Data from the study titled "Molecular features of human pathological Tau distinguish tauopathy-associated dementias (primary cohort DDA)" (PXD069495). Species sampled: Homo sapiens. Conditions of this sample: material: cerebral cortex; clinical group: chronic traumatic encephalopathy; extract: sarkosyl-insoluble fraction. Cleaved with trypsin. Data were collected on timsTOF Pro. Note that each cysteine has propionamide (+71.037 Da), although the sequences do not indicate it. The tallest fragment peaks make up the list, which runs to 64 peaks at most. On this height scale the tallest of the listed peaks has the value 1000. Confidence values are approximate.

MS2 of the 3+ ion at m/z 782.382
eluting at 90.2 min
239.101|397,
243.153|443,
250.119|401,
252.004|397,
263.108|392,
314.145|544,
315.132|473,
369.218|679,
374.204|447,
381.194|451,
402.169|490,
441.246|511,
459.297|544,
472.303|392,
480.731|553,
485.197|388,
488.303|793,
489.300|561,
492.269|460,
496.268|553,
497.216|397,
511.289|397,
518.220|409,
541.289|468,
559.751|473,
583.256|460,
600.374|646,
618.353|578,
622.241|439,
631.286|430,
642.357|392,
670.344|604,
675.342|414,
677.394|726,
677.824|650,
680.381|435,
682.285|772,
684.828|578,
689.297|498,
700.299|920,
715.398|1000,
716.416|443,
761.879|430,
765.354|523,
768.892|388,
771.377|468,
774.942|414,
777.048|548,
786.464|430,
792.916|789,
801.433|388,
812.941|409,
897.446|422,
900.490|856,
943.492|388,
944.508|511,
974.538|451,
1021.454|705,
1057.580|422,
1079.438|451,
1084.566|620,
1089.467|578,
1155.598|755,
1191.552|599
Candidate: YPLIIDPSGQATEFIM(+15.99)NEYK (confidence 0.90)
Formula: C107H161N23O34S
Theoretical neutral mass: 2344.1297 Da
Matched intensity: 18%
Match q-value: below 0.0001
From protein: Cytoplasmic dynein 1 heavy chain 1 (DYNC1H1, Q14204)
Fragment matches: b3+ = 374.204, y7++ = 480.731, b5+ = 600.374, y10++ = 631.286, y5-H2O+ = 682.285, y5+ = 700.299, b6+ = 715.398, b10+ = 1084.566, b11+ = 1155.598